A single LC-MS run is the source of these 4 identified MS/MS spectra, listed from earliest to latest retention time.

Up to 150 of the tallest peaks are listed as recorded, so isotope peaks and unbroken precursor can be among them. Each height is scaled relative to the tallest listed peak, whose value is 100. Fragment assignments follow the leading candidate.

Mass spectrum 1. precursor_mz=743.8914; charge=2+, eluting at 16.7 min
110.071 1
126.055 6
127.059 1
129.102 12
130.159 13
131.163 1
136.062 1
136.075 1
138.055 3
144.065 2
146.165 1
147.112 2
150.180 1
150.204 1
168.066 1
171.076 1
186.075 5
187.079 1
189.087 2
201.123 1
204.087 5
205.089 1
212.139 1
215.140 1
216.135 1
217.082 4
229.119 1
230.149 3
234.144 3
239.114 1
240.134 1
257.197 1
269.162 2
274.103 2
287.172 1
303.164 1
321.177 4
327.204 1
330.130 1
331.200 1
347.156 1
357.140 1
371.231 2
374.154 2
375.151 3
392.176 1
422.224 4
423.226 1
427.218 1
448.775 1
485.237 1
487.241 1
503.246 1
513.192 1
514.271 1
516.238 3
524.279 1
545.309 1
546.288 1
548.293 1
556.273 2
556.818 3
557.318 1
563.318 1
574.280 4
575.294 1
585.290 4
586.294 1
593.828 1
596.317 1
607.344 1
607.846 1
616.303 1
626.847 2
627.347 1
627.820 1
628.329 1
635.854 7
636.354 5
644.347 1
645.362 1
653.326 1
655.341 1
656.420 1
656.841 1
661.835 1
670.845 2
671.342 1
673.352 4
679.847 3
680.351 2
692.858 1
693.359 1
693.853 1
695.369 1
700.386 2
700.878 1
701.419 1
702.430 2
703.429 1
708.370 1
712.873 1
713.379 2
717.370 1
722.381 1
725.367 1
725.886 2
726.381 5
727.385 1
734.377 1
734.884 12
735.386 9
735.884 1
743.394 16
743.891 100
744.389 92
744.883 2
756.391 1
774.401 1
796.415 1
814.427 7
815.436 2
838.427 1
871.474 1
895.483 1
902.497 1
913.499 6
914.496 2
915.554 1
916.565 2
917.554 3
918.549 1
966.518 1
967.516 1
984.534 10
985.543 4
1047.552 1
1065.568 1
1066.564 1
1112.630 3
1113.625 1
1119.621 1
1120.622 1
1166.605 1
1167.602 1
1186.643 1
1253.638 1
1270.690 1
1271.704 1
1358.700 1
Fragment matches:
147.112  y1
234.144  y2
321.177  y3
422.224  y4
585.290  y5
713.379  y6
814.427  y7
913.499  y8
984.534  y9
1112.630  y10
556.818  y10²⁺
607.344  y11²⁺
1270.690  y12
635.854  y12²⁺
217.082  b2
274.103  b3
375.151  b4
503.246  b5
574.280  b6
673.352  b7
774.401  b8
902.497  b9
1065.568  b10
1166.605  b11
1253.638  b12
670.845  b13²⁺
129.102  y1-H2O
216.135  y2-H2O
303.164  y3-H2O
695.369  y6-H2O
796.415  y7-H2O
895.483  y8-H2O
966.518  y9-H2O
626.847  y12-H2O²⁺
357.140  b4-H2O
485.237  b5-H2O
556.273  b6-H2O
655.341  b7-H2O
756.391  b8-H2O
1047.552  b10-H2O
524.279  b10-H2O²⁺
575.294  b11-NH3²⁺
661.835  b13-H2O²⁺
189.087  a2
347.156  a4
546.288  a6
734.884  parent-H2O²⁺
743.891  parent²⁺
201.123  int(VT)
212.139  int(TK-H2O)
230.149  int(TK)
269.162  int(GTK-H2O)
287.172  int(GTK)
136.075  immonium Y
423.226  y4 M+1
557.318  y10²⁺ M+1
586.294  y5 M+1
607.846  y11²⁺ M+1
627.347  y12-H2O²⁺ M+1
636.354  y12²⁺ M+1
671.342  b13²⁺ M+1
735.386  parent-H2O²⁺ M+1
735.884  parent-H2O²⁺ M+2
744.389  parent²⁺ M+1
815.436  y7 M+1
914.496  y8 M+1
967.516  y9-H2O M+1
985.543  y9 M+1
1066.564  b10 M+1
1113.625  y10 M+1
1271.704  y12 M+1
Proposed sequence: SEGTKAVTKYTSSK
Confidence: confident, 99%
Other candidates: -
Monoisotopic mass: 1485.7675 Da | Explained intensity: 76%

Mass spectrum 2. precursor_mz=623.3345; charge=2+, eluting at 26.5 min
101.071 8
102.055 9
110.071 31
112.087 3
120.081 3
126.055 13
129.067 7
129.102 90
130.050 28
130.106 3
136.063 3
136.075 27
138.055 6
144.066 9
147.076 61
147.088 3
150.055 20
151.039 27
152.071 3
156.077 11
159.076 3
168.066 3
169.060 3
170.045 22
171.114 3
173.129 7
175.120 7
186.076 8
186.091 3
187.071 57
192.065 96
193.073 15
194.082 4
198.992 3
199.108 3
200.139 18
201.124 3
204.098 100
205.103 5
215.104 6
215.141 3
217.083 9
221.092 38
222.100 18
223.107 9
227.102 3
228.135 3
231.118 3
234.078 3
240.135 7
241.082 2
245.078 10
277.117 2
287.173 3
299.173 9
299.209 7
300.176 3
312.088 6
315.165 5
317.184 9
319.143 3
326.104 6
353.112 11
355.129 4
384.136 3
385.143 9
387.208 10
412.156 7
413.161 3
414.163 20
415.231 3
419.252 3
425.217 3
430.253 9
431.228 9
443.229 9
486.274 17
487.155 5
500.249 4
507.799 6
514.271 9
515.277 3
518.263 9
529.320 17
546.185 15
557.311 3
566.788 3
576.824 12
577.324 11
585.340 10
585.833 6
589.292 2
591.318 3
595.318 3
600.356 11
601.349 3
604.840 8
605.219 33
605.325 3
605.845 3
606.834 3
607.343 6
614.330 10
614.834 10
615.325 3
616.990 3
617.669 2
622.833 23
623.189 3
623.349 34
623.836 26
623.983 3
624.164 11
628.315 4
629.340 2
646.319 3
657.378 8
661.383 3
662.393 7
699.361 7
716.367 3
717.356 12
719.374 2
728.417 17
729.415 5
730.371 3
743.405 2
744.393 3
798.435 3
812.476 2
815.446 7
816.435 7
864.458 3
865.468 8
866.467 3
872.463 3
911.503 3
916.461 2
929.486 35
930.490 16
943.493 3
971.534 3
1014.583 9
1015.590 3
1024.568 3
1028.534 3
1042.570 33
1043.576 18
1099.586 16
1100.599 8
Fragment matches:
147.076  y1
204.098  y2
317.184  y3
431.228  y5
518.263  y6
589.292  y7
646.319  y8
717.356  y9
816.435  y10
200.139  b2
299.209  b3
430.253  b4
529.320  b5
600.356  b6
657.378  b7
728.417  b8
815.446  b9
872.463  b10
929.486  b11
1042.570  b12
1099.586  b13
129.067  y1-H2O
130.050  y1-NH3
187.071  y2-NH3
299.173  y3-H2O
500.249  y6-H2O
628.315  y8-H2O
1028.534  y12-H2O
798.435  b9-NH3
1024.568  b12-H2O
1014.583  a12
614.330  parent-H2O²⁺
228.135  int(VAG)
315.165  int(SGGI)
101.071  immonium Q
205.103  y2 M+1
300.176  y3-H2O M+1
614.834  parent-H2O²⁺ M+1
729.415  b8 M+1
930.490  b11 M+1
1015.590  a12 M+1
1043.576  b12 M+1
1100.599  b13 M+1
Proposed sequence: AKVMVAGASGGIGQ
Confidence: confident, 99%
Other candidates: -
Monoisotopic mass: 1244.6547 Da | Explained intensity: 38% | Taxon: Diaphorina citri

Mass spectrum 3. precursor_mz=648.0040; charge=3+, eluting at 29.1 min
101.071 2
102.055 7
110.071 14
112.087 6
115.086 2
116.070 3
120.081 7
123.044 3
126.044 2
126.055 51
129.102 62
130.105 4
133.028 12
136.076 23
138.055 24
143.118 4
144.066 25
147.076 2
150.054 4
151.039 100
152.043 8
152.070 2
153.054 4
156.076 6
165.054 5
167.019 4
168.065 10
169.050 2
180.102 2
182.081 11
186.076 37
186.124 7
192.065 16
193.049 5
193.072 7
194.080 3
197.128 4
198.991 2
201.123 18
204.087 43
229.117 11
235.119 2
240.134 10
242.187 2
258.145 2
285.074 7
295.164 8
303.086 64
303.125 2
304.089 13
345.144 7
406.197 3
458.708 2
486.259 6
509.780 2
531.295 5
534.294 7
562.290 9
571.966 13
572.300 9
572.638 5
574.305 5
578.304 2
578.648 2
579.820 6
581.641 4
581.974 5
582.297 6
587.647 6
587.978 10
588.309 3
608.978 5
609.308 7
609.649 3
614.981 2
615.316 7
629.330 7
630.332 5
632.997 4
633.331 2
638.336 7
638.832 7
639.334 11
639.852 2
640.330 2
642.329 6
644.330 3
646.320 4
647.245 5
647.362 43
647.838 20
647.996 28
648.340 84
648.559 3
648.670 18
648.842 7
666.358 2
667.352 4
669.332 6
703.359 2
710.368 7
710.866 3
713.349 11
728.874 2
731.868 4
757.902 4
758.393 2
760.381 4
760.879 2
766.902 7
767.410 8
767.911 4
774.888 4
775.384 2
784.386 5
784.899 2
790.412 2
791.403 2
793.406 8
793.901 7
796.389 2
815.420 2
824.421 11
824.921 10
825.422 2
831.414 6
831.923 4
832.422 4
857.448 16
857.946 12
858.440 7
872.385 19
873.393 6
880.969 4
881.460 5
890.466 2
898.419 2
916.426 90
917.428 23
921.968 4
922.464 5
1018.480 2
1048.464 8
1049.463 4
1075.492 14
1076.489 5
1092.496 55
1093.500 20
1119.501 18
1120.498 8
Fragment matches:
182.081  y1
295.164  y2
666.358  y5
728.874  y11²⁺
793.406  y12²⁺
857.448  y13²⁺
571.966  y13³⁺
921.968  y14²⁺
614.981  y14³⁺
229.117  b2
486.259  b4
890.466  b7
509.780  b8²⁺
574.305  b9²⁺
731.868  b11²⁺
760.381  b12²⁺
824.421  b13²⁺
880.969  b14²⁺
582.297  y9-H2O²⁺
784.386  y12-H2O²⁺
784.899  y12-NH3²⁺
235.119  b4-NH3²⁺
615.316  b5-H2O
815.420  b13-H2O²⁺
201.123  a2
642.329  parent-NH3³⁺
102.055  immonium E
120.081  immonium F
136.076  immonium Y
572.300  y13³⁺ M+1
572.638  y13³⁺ M+2
760.879  b12²⁺ M+1
793.901  y12²⁺ M+1
824.921  b13²⁺ M+1
825.422  b13²⁺ M+2
857.946  y13²⁺ M+1
922.464  y14²⁺ M+1
Proposed sequence: VEKEFKEKEEWGKLY
Confidence: confident, 99%
Other candidates: -
Monoisotopic mass: 1940.9884 Da | Explained intensity: 16% | Taxon: Diaphorina citri

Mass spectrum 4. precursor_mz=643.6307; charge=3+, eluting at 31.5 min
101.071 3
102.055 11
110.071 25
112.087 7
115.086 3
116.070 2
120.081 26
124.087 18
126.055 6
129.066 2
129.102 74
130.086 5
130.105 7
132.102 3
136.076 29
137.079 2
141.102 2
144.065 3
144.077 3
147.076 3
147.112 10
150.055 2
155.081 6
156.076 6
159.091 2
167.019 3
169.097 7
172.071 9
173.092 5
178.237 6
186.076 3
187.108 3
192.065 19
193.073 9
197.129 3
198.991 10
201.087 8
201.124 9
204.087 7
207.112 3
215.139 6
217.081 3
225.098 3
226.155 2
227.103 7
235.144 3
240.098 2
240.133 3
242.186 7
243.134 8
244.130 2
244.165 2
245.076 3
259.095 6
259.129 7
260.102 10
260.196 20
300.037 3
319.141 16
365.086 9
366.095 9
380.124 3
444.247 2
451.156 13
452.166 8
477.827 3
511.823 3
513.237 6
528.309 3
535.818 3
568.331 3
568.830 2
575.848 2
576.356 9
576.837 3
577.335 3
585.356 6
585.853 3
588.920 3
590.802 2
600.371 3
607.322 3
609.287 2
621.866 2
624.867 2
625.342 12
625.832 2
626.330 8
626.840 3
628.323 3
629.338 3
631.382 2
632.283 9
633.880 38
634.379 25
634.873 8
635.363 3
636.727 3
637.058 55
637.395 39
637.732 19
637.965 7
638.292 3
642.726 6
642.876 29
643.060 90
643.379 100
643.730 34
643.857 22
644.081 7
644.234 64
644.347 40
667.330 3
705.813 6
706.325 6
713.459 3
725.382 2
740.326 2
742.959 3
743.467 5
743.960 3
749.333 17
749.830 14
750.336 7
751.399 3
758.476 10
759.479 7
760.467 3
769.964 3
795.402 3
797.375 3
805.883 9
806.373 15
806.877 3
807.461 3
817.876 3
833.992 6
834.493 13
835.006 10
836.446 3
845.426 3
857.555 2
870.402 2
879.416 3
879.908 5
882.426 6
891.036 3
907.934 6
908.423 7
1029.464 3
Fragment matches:
132.102  y1
513.237  y4
795.402  y7
882.426  y8
705.813  y12²⁺
749.333  y13²⁺
805.883  y14²⁺
879.416  y15²⁺
907.934  y16²⁺
172.071  b2
319.141  b3
243.134  y2-H2O
740.326  y13-H2O²⁺
797.375  y14-NH3²⁺
870.402  y15-H2O²⁺
1029.464  b9-H2O
144.077  a2
637.965  parent-NH3³⁺
102.055  immonium E
110.071  immonium H
120.081  immonium F
749.830  y13²⁺ M+1
750.336  y13²⁺ M+2
Proposed sequence: NGFISHDEFSGPKHDEL
Confidence: confident, 98%
Other candidates: -
Monoisotopic mass: 1927.8701 Da | Explained intensity: 14% | Taxon: Diaphorina citri

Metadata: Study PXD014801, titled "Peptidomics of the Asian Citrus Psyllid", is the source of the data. The material is from Diaphorina citri. There was no protease digestion in this experiment. Analysis was carried out on Orbitrap Fusion Lumos.